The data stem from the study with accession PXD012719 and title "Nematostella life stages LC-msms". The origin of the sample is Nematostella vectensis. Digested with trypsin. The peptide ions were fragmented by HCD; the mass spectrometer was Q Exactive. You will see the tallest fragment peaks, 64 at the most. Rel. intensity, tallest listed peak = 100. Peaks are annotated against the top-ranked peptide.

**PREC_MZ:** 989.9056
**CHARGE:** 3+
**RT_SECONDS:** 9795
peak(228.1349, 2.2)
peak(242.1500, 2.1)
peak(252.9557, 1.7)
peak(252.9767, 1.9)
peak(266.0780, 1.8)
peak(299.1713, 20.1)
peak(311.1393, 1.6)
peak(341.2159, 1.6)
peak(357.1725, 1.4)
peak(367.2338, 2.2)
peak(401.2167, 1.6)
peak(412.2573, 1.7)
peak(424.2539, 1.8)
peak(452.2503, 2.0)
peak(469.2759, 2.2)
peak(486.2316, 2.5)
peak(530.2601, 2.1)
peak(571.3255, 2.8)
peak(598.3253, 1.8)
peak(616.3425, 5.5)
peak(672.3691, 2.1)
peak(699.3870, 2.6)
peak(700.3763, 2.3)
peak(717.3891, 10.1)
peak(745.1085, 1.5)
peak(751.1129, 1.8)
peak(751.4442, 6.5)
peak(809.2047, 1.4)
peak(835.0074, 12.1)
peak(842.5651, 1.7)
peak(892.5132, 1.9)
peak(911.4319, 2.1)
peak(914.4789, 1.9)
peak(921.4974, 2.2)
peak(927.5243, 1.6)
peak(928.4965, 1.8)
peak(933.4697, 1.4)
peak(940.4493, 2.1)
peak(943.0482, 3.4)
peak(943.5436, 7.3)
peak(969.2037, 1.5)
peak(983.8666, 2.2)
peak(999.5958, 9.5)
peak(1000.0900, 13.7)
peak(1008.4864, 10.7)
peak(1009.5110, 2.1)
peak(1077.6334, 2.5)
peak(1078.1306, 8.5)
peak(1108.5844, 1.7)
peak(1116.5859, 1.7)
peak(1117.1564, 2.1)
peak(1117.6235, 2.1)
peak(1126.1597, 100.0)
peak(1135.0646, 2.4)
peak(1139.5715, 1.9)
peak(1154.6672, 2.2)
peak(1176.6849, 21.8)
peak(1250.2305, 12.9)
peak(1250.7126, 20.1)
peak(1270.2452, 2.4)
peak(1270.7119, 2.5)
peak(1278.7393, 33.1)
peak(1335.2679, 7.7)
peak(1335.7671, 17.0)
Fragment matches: 835.0074 is y16(2+), 892.5132 is y17(2+) +D, 943.0482 is y18(2+) +T, 999.5958 is y19(2+) +L, 1077.6334 is y21(2+) +GV, 1126.1597 is y22(2+) +P, 1176.6849 is y23(2+) +T, 1250.2305 is y24(2+) +F, 1278.7393 is y25(2+) +G, 1335.2679 is y26(2+) +L, 299.1713 is b3 +GLQ, 412.2573 is b4 +L, 469.2759 is b5 +G, 616.3425 is b6 +F, 717.3891 is b7 +T, 571.3255 is y5-17, 1117.1564 is y22-18(2+), 452.2503 is b5-17, 699.3870 is b7-18, 700.3763 is b7-17, 228.1349 is internal LN, 242.1500 is internal LQ, 367.2338 is internal PGVL, 943.5436 is y18(2+) M+1, 1000.0900 is y19(2+) M+1, 1335.7671 is y26(2+) M+1
Candidate: GLQLGFTPGVLTDATATLNVALLLAVSRR
Confidence: probable, 90%
Alternative assignments: none close
Elemental formula: C133H227N37O39
Calculated monoisotopic mass: 2966.6917 Da
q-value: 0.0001
Precursor neutral mass: 2966.695 Da
Residues whose order the peaks leave open: G1-Q3, G9-V10, A14-R29